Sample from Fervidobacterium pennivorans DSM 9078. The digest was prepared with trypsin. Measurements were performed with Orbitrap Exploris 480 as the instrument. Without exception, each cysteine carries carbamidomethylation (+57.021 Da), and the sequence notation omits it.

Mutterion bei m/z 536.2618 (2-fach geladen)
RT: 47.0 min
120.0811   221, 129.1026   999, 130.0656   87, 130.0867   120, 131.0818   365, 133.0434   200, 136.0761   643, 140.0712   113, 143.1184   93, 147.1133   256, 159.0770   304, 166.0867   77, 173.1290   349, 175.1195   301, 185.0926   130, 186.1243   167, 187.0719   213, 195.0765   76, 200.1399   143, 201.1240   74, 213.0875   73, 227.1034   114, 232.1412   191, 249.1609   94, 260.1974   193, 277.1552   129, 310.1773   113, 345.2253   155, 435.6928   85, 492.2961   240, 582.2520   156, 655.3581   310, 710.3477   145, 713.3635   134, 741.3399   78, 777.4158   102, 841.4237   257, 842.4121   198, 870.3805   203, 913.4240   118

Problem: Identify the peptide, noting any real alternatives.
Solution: ETGEYFIGR
Chance of being right: 0.90

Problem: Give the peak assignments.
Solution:
120.0811 imm(F)
136.0761 imm(Y)
175.1195 y1+
213.0875 b2-H2O+
232.1412 y2+
345.2253 y3+
492.2961 y4+
655.3581 y5+
841.4237 y7+

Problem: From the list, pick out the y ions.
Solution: y1, y2, y3, y4, y5 and y7.

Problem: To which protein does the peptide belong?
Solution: Glutamine synthetase, type I (Ferpe_1870, H9UEH6), residues 160 to 168.